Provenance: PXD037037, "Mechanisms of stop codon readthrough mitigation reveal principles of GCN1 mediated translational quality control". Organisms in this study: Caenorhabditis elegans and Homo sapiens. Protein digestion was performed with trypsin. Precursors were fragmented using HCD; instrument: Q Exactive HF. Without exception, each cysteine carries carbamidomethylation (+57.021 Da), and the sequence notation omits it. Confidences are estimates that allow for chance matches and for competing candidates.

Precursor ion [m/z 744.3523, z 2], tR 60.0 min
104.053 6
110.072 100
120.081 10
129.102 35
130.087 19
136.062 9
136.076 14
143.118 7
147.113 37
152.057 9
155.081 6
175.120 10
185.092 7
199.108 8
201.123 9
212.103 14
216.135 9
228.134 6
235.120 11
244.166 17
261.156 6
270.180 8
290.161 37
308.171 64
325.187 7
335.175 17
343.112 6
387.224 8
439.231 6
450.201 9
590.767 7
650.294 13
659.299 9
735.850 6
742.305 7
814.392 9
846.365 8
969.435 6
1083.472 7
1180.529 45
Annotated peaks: y1 (147.113); y3 (335.175); y4 (450.201); y6 (742.305); y8 (969.435); y9 (1083.472); y10 (1180.529); y10^2+ (590.767); y11^2+ (659.299); b3 (308.171); y1-H2O (129.102); y1-NH3 (130.087); y11-H2O^2+ (650.294); b3-H2O (290.161); a2 (143.118); internal PN (212.103); internal NL (228.134); internal HP (235.120); internal PNL (325.187); internal PNLN (439.231); M immonium (104.053); H immonium (110.072); Y immonium (136.076)
Putative peptide: AVHPNLNYEDGMK (confidence 0.99)
PTMs: none; Elemental formula: C64H98N18O21S; Calculated mass: 1486.6875 Da; Explained intensity: 77%; Bonds covered: 8 of 12; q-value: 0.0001; Protein match: MICOS complex subunit MIC60-2 (immt-2, Q9XXN2); Species: Caenorhabditis elegans; Precursor neutral mass: 1486.690 Da; Residues whose order the peaks leave open: A1-V2, L6-N7, Y8-E9, G11-M12